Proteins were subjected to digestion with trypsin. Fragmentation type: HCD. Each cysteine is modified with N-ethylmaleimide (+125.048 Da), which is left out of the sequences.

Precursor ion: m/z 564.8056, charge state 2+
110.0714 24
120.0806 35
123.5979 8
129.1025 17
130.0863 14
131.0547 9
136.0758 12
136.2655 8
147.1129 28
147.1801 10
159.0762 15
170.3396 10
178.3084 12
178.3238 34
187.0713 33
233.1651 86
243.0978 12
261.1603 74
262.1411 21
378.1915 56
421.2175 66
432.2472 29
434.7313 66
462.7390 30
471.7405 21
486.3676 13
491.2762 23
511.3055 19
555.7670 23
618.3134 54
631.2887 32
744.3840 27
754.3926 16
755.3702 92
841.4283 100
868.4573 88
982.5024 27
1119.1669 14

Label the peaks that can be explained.
imm H at 110.07, imm F at 120.08, y1-H2O+ at 129.10, y1-NH3+ at 130.09, y1+ at 147.11, int. AD-CO at 159.08, int. AD at 187.07, a2+ at 233.17, b2+ at 261.16, y2+ at 262.14, y7++ at 378.19, y4+ at 432.25, y8++ at 434.73, y9++ at 491.28, b4+ at 511.31, y6+ at 618.31, b7+ at 754.39, y7+ at 755.37, y8+ at 868.46, b9+ at 982.50

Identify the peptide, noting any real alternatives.
FLLHADGLDK [confident, 99%]

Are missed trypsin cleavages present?
Missed sites: 0.